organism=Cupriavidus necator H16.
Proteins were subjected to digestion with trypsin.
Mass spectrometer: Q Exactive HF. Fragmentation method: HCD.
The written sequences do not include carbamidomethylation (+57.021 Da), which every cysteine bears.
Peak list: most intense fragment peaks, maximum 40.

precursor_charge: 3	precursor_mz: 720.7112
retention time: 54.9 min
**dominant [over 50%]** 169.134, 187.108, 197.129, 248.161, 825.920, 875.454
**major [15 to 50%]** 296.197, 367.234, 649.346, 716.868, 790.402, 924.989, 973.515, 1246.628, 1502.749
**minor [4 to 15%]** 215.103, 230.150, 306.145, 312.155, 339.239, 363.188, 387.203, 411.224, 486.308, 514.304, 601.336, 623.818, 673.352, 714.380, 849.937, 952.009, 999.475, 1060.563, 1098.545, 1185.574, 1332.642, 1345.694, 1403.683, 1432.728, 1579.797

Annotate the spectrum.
{"169.134": "int(VP-CO)", "187.108": "a2", "197.129": "int(VP)", "215.103": "b2", "230.150": "y2-H2O", "248.161": "y2", "296.197": "int(VPV)", "306.145": "int(AFS)", "312.155": "b3", "363.188": "y3", "367.234": "int(PVVA)", "411.224": "b4", "514.304": "int(PVVAF)", "601.336": "int(PVVAFS)", "623.818": "y11 2+", "649.346": "y18 3+", "673.352": "y12 2+", "716.868": "y13 2+", "790.402": "y14 2+", "825.920": "y15 2+", "875.454": "y16 2+", "924.989": "y17 2+", "973.515": "y18 2+", "1060.563": "y9", "1246.628": "y11", "1345.694": "y12", "1432.728": "y13", "1579.797": "y14"}

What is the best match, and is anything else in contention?
DVPVVAFSVGEEELRGIDTK
Estimated probability: 99%